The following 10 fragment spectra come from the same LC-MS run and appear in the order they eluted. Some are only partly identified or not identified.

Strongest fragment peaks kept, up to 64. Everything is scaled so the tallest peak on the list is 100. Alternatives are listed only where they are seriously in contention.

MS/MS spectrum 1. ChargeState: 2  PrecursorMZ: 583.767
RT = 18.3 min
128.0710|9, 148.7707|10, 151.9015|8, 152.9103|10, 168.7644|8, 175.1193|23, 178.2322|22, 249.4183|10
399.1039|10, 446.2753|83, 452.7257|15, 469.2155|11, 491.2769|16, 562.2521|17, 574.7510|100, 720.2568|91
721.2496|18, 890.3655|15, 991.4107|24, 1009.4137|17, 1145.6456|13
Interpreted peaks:
- 574.7510: prec-17^2+
- 720.2568: b5
- 446.2753: y4
- 991.4107: b8
- 175.1193: y1
- 1009.4137: y8
- 890.3655: b7
Peptide: RC(+57.02)C(+57.02)QDGLTR isolated at M+1, high
Matched intensity: 67% | Cleavages seen: 4 of 8

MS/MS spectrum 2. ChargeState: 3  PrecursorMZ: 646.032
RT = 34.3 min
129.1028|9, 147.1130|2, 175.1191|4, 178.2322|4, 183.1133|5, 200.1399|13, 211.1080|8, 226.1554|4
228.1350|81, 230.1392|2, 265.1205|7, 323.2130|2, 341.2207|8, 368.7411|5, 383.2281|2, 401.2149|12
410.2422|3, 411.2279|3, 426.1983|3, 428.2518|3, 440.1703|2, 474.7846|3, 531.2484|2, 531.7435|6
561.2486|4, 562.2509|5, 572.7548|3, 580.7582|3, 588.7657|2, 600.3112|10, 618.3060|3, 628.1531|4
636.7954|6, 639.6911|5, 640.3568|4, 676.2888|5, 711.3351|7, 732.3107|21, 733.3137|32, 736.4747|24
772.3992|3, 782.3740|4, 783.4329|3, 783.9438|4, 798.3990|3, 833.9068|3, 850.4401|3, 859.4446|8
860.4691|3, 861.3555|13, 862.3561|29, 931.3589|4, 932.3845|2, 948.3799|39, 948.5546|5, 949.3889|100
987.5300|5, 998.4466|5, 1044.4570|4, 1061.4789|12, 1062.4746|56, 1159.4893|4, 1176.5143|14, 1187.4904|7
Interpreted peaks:
- 736.4747: y7
- 200.1399: y2-18
- 600.3112: b12^2+
- 129.1028: y1-18
- 859.4446: b9
- 948.5546: y9
- 639.6911: prec-18^3+
- 368.7411: y7^2+
- 987.5300: b10
- 772.3992: b8
- 474.7846: y9^2+
- 783.4329: y15^2+
- 147.1130: y1
Peptide: SGPKPFSASKPDPPKPVAK isolated at M+1, medium

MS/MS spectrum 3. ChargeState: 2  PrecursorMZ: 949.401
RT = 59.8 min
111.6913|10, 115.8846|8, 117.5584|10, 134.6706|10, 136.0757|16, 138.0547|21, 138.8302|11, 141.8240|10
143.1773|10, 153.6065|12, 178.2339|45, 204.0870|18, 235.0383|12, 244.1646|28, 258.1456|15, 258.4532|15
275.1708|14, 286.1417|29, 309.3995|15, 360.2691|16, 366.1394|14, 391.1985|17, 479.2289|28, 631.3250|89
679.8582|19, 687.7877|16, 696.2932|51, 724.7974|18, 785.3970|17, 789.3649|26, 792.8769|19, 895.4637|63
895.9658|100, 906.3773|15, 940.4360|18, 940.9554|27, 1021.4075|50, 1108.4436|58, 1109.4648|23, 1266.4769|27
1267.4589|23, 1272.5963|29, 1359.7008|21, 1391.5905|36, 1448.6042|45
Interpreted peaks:
- 631.3250: y5
- 1108.4436: y9
- 696.2932: y11^2+
- 1021.4075: y8
- 1448.6042: y12
- 1391.5905: y11
- 286.1417: b3
- 1266.4769: b11
- 789.3649: b7
- 724.7974: y12^2+
- 136.0757: immonium Y
- 687.7877: y11-17^2+
- 906.3773: y7
- 258.1456: a3
- 275.1708: y2
Peptide: LGDYGPWSDC(+57.02)DPC(+57.02)VQK isolated at M+1, high
Matched intensity: 43% | Cleavages seen: 8 of 15

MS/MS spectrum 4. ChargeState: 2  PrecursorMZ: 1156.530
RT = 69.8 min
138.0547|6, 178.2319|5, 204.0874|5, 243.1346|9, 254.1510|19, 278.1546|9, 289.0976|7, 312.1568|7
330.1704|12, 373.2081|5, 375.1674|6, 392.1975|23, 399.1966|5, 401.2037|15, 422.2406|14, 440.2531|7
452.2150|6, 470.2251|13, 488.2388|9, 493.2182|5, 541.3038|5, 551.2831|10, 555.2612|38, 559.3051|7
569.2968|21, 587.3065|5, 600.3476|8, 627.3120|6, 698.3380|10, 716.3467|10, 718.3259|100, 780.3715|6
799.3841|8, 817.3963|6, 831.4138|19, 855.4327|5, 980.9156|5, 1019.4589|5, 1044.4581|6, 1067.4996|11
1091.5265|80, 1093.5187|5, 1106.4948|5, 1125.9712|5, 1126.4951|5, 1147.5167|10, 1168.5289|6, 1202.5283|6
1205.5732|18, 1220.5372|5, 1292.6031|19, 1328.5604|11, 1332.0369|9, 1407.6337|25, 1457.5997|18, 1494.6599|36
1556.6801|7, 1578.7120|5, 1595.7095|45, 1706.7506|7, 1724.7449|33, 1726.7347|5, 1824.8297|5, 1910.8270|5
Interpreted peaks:
- 718.3259: y5
- 1091.5265: y8
- 1595.7095: y13
- 555.2612: y4
- 1494.6599: y12
- 1724.7449: y14
- 1407.6337: y11
- 392.1975: y3
- 569.2968: b6-18
- 254.1510: b3-18
- 1292.6031: y10
- 831.4138: y6
- 1205.5732: y9
- 401.2037: b4
- 470.2251: b5-18
- 716.3467: b7
- 698.3380: b7-18
- 1147.5167: prec-17^2+
- 278.1546: y2
- 243.1346: LE internal
- 488.2388: b5
- 799.3841: b8-18
- 1706.7506: y14-18
- 375.1674: y3-17
- 1202.5283: b12-18
- 817.3963: b8
- 587.3065: b6
- 1220.5372: b12
- 1106.4948: b11
- 373.2081: a4
- 1019.4589: b10
Peptide: ASLESVETSDSNPYIYYNMK isolated at M+1, high
Matched intensity: 73% | Cleavages seen: 14 of 19

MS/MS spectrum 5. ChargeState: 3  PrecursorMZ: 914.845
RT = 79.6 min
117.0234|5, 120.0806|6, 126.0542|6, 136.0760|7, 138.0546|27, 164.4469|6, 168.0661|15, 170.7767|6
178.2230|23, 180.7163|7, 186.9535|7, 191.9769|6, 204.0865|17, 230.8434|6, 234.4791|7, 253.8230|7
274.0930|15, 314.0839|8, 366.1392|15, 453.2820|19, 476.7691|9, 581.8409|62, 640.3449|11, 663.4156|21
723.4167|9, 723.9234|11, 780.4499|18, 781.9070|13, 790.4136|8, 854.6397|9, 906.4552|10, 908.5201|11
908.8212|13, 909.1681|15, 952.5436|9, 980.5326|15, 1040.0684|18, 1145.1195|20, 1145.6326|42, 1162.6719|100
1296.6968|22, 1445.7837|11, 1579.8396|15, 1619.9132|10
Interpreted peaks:
- 1162.6719: y11
- 581.8409: y11^2+
- 1145.6326: y11-17
- 1296.6968: b13
- 663.4156: b6
- 1145.1195: y23^2+
- 453.2820: b4
- 1040.0684: y21^2+
- 780.4499: y7
- 1579.8396: b16
- 908.8212: prec-17^3+
- 781.9070: b16-17^2+
- 908.5201: prec-18^3+
- 723.9234: y14^2+ iso1
- 640.3449: b13-17^2+
- 1619.9132: y16
- 723.4167: y14^2+
- 952.5436: y9
- 476.7691: y9^2+
- 790.4136: b16^2+
- 120.0806: immonium F
Peptide: KPNIPLPGFGTSSPSVPIATHGQLLGR isolated at M+1, fairly high
Matched intensity: 64% | Cleavages seen: 7 of 26

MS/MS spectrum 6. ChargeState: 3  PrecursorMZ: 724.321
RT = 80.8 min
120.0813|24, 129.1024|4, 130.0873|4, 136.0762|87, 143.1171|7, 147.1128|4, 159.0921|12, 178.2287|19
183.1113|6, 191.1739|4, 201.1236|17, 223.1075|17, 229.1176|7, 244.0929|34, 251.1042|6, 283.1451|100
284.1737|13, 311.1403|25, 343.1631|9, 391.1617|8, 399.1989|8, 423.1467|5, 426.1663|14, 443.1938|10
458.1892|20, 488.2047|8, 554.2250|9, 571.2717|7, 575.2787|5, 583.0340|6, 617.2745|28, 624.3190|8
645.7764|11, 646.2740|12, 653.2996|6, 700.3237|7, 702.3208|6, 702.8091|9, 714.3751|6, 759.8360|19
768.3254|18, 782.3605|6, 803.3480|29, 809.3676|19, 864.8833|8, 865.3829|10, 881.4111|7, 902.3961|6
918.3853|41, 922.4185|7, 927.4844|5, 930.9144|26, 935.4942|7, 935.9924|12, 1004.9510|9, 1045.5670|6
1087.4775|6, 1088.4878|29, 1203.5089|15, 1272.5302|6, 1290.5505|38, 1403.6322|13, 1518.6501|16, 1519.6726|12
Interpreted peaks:
- 283.1451: a2
- 136.0762: immonium Y
- 918.3853: y7
- 1290.5505: y11
- 244.0929: DQ internal
- 803.3480: y6
- 1088.4878: y9
- 617.2745: y5
- 930.9144: y16^2+
- 311.1403: b2
- 120.0813: immonium F
- 458.1892: DQVD internal
- 809.3676: y14^2+
- 759.8360: y13^2+
- 768.3254: b6
- 201.1236: IS internal
- 1518.6501: y13
- 1203.5089: y10
- 426.1663: b3
- 1403.6322: y12
- 284.1737: y2
- 646.2740: y11^2+ iso1
- 159.0921: immonium W
- 645.7764: y11^2+
- 865.3829: y15-17^2+ iso1
- 343.1631: DQV internal
- 554.2250: b4
- 391.1617: FDQ internal
- 399.1989: y3
- 864.8833: y15-17^2+
- 881.4111: b7
- 229.1176: DI internal
- 653.2996: b5
- 702.3208: y12^2+
- 1272.5302: y11-18
- 147.1128: y1
- 129.1024: y1-18
- 130.0873: y1-17
Peptide: YFDQVDISN(+0.98)GLDWSMDHK, high
Matched intensity: 79% | Cleavages seen: 14 of 17

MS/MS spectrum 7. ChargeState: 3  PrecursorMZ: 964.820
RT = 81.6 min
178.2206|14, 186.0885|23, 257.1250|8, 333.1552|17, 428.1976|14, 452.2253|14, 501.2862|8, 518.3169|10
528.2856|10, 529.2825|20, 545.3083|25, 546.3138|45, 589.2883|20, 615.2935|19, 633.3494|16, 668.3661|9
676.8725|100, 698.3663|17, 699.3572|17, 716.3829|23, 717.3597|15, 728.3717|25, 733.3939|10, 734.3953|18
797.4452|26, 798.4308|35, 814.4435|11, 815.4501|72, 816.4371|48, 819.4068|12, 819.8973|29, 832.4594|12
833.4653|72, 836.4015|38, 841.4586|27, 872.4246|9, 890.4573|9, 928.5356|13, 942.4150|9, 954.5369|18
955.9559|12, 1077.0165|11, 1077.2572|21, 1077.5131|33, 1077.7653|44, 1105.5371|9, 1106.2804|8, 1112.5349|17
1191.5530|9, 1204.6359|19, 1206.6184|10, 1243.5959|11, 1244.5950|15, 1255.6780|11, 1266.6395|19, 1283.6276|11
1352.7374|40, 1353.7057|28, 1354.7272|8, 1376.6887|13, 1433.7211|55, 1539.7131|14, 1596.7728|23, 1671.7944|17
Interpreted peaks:
- 676.8725: y12^2+
- 1352.7374: y12
- 1112.5349: b10
- 333.1552: a3
- 1539.7131: b14
- 1255.6780: y11
- 890.4573: y16^2+
- 668.3661: y12-17^2+
- 942.4150: b8
- 1191.5530: b11-18
Peptide: WSSPPQC(+57.02)VGLPC(+57.02)GLPPYIQNGVISHK isolated at M+1, low

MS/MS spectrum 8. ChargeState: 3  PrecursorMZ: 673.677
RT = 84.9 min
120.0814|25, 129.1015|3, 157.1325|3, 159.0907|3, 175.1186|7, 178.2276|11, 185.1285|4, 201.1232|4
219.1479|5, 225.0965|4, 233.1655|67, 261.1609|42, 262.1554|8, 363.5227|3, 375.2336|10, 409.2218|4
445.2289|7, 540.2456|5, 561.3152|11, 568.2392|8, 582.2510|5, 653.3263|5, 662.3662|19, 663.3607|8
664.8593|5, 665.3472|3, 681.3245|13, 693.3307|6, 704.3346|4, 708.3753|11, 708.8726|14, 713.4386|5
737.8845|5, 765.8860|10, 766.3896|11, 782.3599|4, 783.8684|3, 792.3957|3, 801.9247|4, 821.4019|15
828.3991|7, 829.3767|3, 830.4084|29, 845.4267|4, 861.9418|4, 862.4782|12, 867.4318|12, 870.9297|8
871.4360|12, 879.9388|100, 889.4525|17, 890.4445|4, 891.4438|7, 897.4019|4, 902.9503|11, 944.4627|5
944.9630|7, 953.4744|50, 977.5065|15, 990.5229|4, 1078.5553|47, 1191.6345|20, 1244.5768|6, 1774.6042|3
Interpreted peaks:
- 879.9388: y15^2+
- 233.1655: a2
- 953.4744: y16^2+
- 1078.5553: y9
- 261.1609: b2
- 830.4084: y14^2+
- 120.0814: immonium F
- 1191.6345: y10
- 662.3662: y5
- 977.5065: y8
- 821.4019: y14-18^2+
- 708.8726: y12^2+ iso1
- 862.4782: y7
- 871.4360: y15-17^2+
- 708.3753: y12^2+
- 766.3896: y13^2+ iso1
- 561.3152: y4
- 375.2336: y3
- 765.8860: y13^2+
- 262.1554: y2
- 870.9297: y15-18^2+
- 828.3991: b7
- 944.9630: y16-17^2+
- 175.1186: y1
- 1244.5768: b11
- 664.8593: y11^2+
- 944.4627: y16-18^2+
- 201.1232: SL internal
- 159.0907: immonium W
Peptide: IFVEDSHITDSLTWLSR, high
Matched intensity: 75% | Cleavages seen: 16 of 16 | Peptide ends: one end was not made by the enzyme

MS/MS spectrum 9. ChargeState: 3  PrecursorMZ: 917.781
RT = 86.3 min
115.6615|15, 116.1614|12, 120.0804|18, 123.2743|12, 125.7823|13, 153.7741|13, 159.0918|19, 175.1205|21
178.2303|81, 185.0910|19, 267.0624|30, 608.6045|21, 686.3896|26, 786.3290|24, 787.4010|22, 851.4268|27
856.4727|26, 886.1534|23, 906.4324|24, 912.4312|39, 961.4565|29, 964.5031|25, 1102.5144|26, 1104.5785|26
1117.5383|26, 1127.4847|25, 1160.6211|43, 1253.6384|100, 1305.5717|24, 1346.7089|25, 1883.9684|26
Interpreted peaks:
- 1160.6211: b11
- 961.4565: y9
- 851.4268: b8
- 1117.5383: y20-17^2+
- 1346.7089: b12
- 964.5031: b9
- 1305.5717: y12
- 175.1205: y1
- 159.0918: immonium W
- 185.0910: b2
Peptide: SPLSDTLHLPVWVDNDGNC(+57.02)AALAER isolated at M+1, fairly high
Matched intensity: 30% | Cleavages seen: 8 of 24

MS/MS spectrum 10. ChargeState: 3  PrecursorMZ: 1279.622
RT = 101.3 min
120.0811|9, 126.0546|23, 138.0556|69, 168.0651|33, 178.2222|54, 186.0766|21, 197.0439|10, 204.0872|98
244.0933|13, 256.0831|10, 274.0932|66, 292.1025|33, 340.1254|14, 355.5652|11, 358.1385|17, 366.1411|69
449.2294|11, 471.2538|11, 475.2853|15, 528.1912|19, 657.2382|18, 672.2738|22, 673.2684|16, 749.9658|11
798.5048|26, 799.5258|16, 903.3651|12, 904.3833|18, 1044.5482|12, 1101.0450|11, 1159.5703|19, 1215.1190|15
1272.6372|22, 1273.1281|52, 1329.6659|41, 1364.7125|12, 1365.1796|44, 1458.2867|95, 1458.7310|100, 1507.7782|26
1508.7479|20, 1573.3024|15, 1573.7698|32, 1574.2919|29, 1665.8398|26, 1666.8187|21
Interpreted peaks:
- 1273.1281: y22^2+
- 1365.1796: y24^2+
- 1329.6659: y23^2+
- 798.5048: y7
- 1665.8398: y30^2+
- 1507.7782: y26^2+
- 672.2738: b7-18
- 358.1385: b3
- 673.2684: b7-17
- 1573.3024: y27^2+
- 475.2853: y4
- 340.1254: b3-18
- 244.0933: b2
- 903.3651: b9-17
- 120.0811: immonium F
Peptide: ENNFGGAMVWAIDLDDFTGTFC(+57.02)N(+0.98)QGKFPLINTLK isolated at M+2, low / ENNFGGAMVWAIDLDDFTGTFC(+57.02)NQ(+0.98)GKFPLINTLK isolated at M+2, very low / ENNFGGAMVWAIDLDDFTGTFC(+57.02)NQGKFPLINTLK isolated at M+3, very low

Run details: Peptides were produced with trypsin as the protease. Fragmentation by HCD; spectra measured on Orbitrap Fusion Lumos.